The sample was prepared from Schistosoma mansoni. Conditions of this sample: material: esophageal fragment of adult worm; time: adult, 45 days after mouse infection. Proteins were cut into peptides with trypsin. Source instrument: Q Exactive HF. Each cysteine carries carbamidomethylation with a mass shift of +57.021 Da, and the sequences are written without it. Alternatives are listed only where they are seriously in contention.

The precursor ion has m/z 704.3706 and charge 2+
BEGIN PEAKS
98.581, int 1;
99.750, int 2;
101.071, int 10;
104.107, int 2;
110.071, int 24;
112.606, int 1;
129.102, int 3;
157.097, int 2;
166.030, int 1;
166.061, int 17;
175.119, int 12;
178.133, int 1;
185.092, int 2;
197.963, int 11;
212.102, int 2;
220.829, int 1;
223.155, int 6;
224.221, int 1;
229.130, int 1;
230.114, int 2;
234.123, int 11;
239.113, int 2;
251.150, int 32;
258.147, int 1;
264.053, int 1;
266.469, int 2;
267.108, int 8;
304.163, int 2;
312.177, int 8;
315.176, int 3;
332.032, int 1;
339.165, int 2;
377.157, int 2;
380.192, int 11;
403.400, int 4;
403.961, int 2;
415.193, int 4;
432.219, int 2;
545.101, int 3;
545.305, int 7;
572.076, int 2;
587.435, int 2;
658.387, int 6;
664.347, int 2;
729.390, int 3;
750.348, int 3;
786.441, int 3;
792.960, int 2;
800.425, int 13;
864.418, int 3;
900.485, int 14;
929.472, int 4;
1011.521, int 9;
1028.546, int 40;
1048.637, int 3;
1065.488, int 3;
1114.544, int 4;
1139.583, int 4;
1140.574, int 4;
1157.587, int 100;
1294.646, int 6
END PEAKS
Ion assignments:
imm. Q	101.07
imm. H	110.07
y(1)	175.12
a(2)	223.16
HE-CO internal	239.11
b(2)	251.15
HE internal	267.11
y(2)	304.16
b(3)	380.19
y(3)-NH3	415.19
y(3)	432.22
y(4)	545.31
y(5)	658.39
b(6)	750.35
y(6)	786.44
y(7)	900.49
y(8)-NH3	1011.52
y(8)	1028.55
y(9)-H2O	1139.58
y(9)	1157.59
y(10)	1294.65
Candidate peptides:
* IHEQNQLLQER (prob. 0.99)
Mods: none
Calculated monoisotopic mass: 1406.7266 Da
Intensity explained: 69%
Bonds covered: 10 of 10
Source protein: Putative merlin/moesin/ezrin/radixin (G4VND1)
Neutral mass: 1406.727 Da
Order taken from the database: none